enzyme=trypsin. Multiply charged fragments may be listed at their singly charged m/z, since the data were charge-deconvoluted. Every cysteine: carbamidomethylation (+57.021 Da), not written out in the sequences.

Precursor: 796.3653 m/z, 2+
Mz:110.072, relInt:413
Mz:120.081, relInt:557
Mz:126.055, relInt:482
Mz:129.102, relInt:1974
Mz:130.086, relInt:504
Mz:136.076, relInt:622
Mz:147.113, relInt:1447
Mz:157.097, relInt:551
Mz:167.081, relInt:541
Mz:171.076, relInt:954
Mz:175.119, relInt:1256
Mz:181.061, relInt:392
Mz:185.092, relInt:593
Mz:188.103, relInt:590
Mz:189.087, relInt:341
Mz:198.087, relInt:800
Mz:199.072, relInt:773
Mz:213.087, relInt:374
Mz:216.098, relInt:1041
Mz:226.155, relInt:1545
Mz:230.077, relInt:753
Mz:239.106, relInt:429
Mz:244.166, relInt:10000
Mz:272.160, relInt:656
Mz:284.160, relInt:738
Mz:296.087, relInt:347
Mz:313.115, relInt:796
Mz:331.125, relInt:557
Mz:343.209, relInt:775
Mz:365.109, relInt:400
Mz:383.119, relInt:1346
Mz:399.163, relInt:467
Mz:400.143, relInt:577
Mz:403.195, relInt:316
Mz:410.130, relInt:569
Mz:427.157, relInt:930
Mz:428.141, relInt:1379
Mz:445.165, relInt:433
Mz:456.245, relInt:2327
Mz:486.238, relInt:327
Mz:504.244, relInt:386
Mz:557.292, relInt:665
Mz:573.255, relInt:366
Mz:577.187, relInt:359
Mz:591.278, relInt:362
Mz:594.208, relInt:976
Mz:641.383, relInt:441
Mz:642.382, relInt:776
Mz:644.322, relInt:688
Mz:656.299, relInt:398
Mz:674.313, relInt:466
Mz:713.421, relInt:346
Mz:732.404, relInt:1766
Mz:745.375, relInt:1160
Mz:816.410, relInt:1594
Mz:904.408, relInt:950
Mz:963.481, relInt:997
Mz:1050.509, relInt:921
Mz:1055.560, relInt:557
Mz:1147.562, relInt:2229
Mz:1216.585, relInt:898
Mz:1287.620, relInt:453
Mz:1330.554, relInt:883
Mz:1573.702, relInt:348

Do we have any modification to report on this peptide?
None to report.

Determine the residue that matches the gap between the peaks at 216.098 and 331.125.
They sit 115.027 apart, and that matches aspartate (D) (residue mass 115.027).

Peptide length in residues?
A total of 15 residues.

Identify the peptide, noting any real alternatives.
QSDNPSFATSTPDPK
Assignment confidence: 99%
Other possibilities: none

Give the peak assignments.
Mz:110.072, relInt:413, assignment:none
Mz:120.081, relInt:557, assignment:immonium F
Mz:126.055, relInt:482, assignment:none
Mz:129.102, relInt:1974, assignment:y1-H2O
Mz:130.086, relInt:504, assignment:y1-NH3
Mz:136.076, relInt:622, assignment:none
Mz:147.113, relInt:1447, assignment:y1
Mz:157.097, relInt:551, assignment:int(PS-CO)
Mz:167.081, relInt:541, assignment:int(PS-H2O)
Mz:171.076, relInt:954, assignment:int(TS-H2O)
Mz:175.119, relInt:1256, assignment:none
Mz:181.061, relInt:392, assignment:none
Mz:185.092, relInt:593, assignment:int(PS)
Mz:188.103, relInt:590, assignment:a2
Mz:189.087, relInt:341, assignment:int(TS)
Mz:198.087, relInt:800, assignment:b2-H2O
Mz:199.072, relInt:773, assignment:b2-NH3
Mz:213.087, relInt:374, assignment:int(PD)
Mz:216.098, relInt:1041, assignment:b2
Mz:226.155, relInt:1545, assignment:y2-H2O
Mz:230.077, relInt:753, assignment:int(DN)
Mz:239.106, relInt:429, assignment:none
Mz:244.166, relInt:10000, assignment:y2
Mz:272.160, relInt:656, assignment:none
Mz:284.160, relInt:738, assignment:none
Mz:296.087, relInt:347, assignment:none
Mz:313.115, relInt:796, assignment:b3-H2O
Mz:331.125, relInt:557, assignment:b3
Mz:343.209, relInt:775, assignment:none
Mz:365.109, relInt:400, assignment:none
Mz:383.119, relInt:1346, assignment:none
Mz:399.163, relInt:467, assignment:none
Mz:400.143, relInt:577, assignment:none
Mz:403.195, relInt:316, assignment:int(PSFA)
Mz:410.130, relInt:569, assignment:none
Mz:427.157, relInt:930, assignment:b4-H2O
Mz:428.141, relInt:1379, assignment:b4-NH3
Mz:445.165, relInt:433, assignment:b4
Mz:456.245, relInt:2327, assignment:y4
Mz:486.238, relInt:327, assignment:none
Mz:504.244, relInt:386, assignment:int(PSFAT)
Mz:557.292, relInt:665, assignment:y5
Mz:573.255, relInt:366, assignment:none
Mz:577.187, relInt:359, assignment:none
Mz:591.278, relInt:362, assignment:int(PSFATS)
Mz:594.208, relInt:976, assignment:none
Mz:641.383, relInt:441, assignment:none
Mz:642.382, relInt:776, assignment:none
Mz:644.322, relInt:688, assignment:y6
Mz:656.299, relInt:398, assignment:none
Mz:674.313, relInt:466, assignment:none
Mz:713.421, relInt:346, assignment:none
Mz:732.404, relInt:1766, assignment:none
Mz:745.375, relInt:1160, assignment:y7
Mz:816.410, relInt:1594, assignment:y8
Mz:904.408, relInt:950, assignment:none
Mz:963.481, relInt:997, assignment:y9
Mz:1050.509, relInt:921, assignment:y10
Mz:1055.560, relInt:557, assignment:none
Mz:1147.562, relInt:2229, assignment:y11
Mz:1216.585, relInt:898, assignment:none
Mz:1287.620, relInt:453, assignment:none
Mz:1330.554, relInt:883, assignment:b13-H2O
Mz:1573.702, relInt:348, assignment:none

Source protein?
TraB domain-containing protein isoform X2 (LOC118262140, A0A9R0E2N8, Spodoptera frugiperda), residues 64 to 78.

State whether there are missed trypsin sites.
None.

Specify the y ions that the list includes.
y1, y2, y4, y5, y6, y7, y8, y9, y10 and y11.